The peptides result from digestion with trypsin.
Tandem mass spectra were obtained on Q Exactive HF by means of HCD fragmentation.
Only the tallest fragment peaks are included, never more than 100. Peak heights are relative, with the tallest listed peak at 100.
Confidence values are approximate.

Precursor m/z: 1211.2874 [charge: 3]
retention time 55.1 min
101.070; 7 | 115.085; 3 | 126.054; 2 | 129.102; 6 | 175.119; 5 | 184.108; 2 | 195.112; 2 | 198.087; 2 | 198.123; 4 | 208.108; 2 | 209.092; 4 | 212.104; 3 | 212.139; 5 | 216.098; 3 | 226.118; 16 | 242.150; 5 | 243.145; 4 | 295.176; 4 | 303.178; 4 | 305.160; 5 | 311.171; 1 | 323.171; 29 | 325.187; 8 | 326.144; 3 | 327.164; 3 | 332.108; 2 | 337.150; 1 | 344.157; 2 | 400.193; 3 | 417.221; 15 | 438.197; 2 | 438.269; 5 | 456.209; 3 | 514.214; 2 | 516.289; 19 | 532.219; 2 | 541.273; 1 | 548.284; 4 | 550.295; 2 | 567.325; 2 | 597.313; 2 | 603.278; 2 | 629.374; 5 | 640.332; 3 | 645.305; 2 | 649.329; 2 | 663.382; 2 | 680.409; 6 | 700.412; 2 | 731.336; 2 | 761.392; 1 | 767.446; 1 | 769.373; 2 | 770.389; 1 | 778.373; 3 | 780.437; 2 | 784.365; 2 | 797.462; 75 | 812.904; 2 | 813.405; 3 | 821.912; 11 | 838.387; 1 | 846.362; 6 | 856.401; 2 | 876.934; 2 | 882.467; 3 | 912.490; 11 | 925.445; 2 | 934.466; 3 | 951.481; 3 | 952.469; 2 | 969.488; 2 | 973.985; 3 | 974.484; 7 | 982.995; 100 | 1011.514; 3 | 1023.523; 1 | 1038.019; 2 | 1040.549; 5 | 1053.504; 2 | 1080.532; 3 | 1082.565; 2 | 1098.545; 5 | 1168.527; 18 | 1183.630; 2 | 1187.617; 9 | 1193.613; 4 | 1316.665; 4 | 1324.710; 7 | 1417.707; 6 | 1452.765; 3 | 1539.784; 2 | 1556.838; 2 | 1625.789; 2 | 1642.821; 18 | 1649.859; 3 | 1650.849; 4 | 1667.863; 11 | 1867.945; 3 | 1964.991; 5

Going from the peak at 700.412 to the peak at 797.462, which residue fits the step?
The residue mass of proline (P) is 97.053, which matches the gap of 97.050.

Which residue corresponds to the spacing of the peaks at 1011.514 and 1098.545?
They sit 87.031 apart, and that matches serine (S) (residue mass 87.032).

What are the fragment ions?
175.119 y1+; 303.178 y2+; 417.221 y3+; 516.289 y4+; 629.374 y5+; 700.412 y6+; 797.462 y7+; 912.490 y8+; 1040.549 y9+; 1187.617 y10+; 1316.665 y11+; 1417.707 y12+; 1642.821 y14+; 821.912 y14++; 1867.945 y16+; 934.466 y16++; 1964.991 y17+; 982.995 y17++; 243.145 b2+; 567.325 b5+; 680.409 b6+; 767.446 b7+; 882.467 b8+; 1011.514 b9+; 1098.545 b10+; 1324.710 b12+; 1452.765 b13+; 1667.863 b15+; 400.193 y3-NH3+; 780.437 y7-NH3+; 1023.523 y9-NH3+; 1625.789 y14-NH3+; 812.904 y14-H2O++; 813.405 y14-NH3++; 876.934 y15-H2O++; 973.985 y17-H2O++; 974.484 y17-NH3++; 1038.019 y18-H2O++; 226.118 b2-NH3+; 323.171 b3-NH3+; 550.295 b5-NH3+; 663.382 b6-NH3+; 1080.532 b10-H2O+; 1193.613 b11-H2O+; 597.313 b11-H2O++; 761.392 b14-H2O++; 1649.859 b15-H2O+; 184.108 internal-PN-CO; 195.112 internal-PP; 198.087 internal-QS-H2O; 212.104 internal-PN; 216.098 internal-QS; 242.150 internal-IQ; 325.187 internal-PNL; 326.144 internal-QSQ-H2O; 327.164 internal-PQT; 332.108 internal-SDE; 344.157 internal-QSQ; 438.269 internal-PNLI; 456.209 internal-PQTE; 548.284 internal-PPQPQ; 603.278 internal-PQTEF; 640.332 internal-PNLISD; 649.329 internal-PPQPQT; 731.336 internal-PQTEFQ; 101.070 imm. Q; 1650.849 b15-H2O+ M+1

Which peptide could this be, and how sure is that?
1. NKPNLISDESIIQSQPPQPQTEFQDPAIVNQR: 0.99

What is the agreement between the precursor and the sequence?
Calc. m/z 1211.2832, error +3.5 ppm.

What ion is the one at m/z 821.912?
Ion: y14++. m/z: 821.912. Corresponds to the last 14 residues (PQTEFQDPAIVNQR), charge 2+.